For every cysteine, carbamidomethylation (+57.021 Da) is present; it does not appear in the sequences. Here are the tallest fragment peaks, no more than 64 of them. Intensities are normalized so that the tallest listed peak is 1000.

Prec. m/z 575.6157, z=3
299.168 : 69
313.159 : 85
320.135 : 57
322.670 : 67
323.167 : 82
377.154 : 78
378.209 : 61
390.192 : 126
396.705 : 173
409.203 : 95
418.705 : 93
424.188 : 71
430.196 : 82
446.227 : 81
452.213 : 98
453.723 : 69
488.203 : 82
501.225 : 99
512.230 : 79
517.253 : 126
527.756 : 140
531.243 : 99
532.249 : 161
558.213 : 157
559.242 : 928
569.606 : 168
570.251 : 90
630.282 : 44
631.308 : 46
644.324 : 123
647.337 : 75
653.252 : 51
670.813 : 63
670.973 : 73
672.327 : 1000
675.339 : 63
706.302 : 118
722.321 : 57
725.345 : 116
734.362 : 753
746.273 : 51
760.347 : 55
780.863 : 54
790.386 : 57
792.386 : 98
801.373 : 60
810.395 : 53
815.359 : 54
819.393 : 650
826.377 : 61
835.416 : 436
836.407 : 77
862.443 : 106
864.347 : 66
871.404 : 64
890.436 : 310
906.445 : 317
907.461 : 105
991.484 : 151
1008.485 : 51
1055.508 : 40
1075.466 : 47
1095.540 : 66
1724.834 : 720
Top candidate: ASRDEIFATSKENEK
Confidence: 0.99
Not ruled out: none
Modified residues: none | Molecular formula: C72H117N21O28 | Calculated monoisotopic mass: 1723.8377 Da | Precursor mass error: -7.2 ppm | Intensity explained: 65% | Cleavages seen: 9 of 14 | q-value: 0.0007 | From protein: Myosin-11 (Myh11, O08638) | Location: 1666-1680 | Residues whose order the peaks leave open: A1-D4, K11-E12, E14-K15
Matched peaks:
| m/z | ion |
|---|---|
| 390.19 | y3 |
| 409.20 | y7-H2O++ |
| 430.20 | b4 |
| 453.72 | y8++ |
| 488.20 | SRDE internal |
| 501.23 | y4-H2O |
| 531.24 | b10-NH3++ |
| 559.24 | b5 |
| 569.61 | precursor-H2O+++ |
| 647.34 | y5 |
| 672.33 | b6 |
| 725.35 | b13++ |
| 734.36 | y6 |
| 780.86 | b14-H2O++ |
| 801.37 | b7-H2O |
| 819.39 | b7 |
| 835.42 | y7 |
| 890.44 | b8 |
| 906.45 | y8 |
| 991.48 | b9 |
| 1724.83 | precursor |

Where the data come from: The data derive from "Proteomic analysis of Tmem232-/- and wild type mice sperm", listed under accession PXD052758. In terms of species, the sample is from Mus musculus. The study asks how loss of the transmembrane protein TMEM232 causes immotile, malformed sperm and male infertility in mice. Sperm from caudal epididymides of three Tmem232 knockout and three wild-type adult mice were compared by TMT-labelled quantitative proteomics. Sample conditions: material: sperm from caudal epididymis; time: 8 weeks old; multiplexed genotypes: Tmem232 knockout and wild type. Proteolysis: trypsin. The spectra were recorded on timsTOF Pro. The software merged each recognised isotope cluster into one peak at charge 1.